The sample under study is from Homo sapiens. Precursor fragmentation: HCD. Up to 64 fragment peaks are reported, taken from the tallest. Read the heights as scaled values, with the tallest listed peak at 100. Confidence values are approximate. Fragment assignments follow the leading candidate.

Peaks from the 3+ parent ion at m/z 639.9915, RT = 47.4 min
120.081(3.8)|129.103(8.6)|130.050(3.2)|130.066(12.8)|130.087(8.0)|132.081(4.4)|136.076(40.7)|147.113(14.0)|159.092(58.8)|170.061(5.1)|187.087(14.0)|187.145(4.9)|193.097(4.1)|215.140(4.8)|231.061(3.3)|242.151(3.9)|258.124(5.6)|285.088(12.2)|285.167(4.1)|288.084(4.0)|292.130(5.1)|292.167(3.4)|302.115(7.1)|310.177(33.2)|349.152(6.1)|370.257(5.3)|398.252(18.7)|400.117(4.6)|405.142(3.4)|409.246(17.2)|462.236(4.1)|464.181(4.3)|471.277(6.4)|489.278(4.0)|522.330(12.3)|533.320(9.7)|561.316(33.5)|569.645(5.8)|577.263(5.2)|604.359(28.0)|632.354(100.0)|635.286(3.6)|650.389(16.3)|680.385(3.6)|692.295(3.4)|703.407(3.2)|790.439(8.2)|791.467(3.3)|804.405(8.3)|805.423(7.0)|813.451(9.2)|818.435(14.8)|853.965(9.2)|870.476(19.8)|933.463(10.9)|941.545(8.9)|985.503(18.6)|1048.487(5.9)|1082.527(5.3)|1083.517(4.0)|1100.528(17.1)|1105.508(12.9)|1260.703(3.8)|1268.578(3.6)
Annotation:
| m/z | ion |
|---|---|
| 147.113 | y1 +K |
| 310.177 | y2 +Y |
| 409.246 | y3 +V |
| 522.330 | y4 +I |
| 650.389 | y5 +Q |
| 813.451 | y6 +Y |
| 870.476 | y7 +G |
| 985.503 | y8 +D |
| 1100.528 | y9 +D |
| 285.167 | b2 +RQ |
| 398.252 | b3 +L |
| 561.316 | b4 +Y |
| 632.354 | b5 +A |
| 818.435 | b6 +W |
| 933.463 | b7 +D |
| 1048.487 | b8 +D |
| 1105.508 | b9 +G |
| 1268.578 | b10 +Y |
| 129.103 | y1-H2O |
| 130.087 | y1-NH3 |
| 292.167 | y2-H2O |
| 1082.527 | y9-H2O |
| 370.257 | a3 |
| 533.320 | a4 |
| 604.359 | a5 |
| 790.439 | a6 |
| 231.061 | internal DD |
| 242.151 | internal QL |
| 258.124 | internal AW |
| 288.084 | internal DDG |
| 292.130 | internal YQ |
| 302.115 | internal WD |
| 349.152 | internal GYQ |
| 462.236 | internal GYQI |
| 464.181 | internal DGYQ |
| 136.076 | imm Y |
| 159.092 | imm W |
Best hit: RQLYAWDDGYQIVYK
P(correct): 99%
Modified residues: none
Mass error: +5.5 ppm
Species: Homo sapiens
Measured neutral mass: 1916.953 Da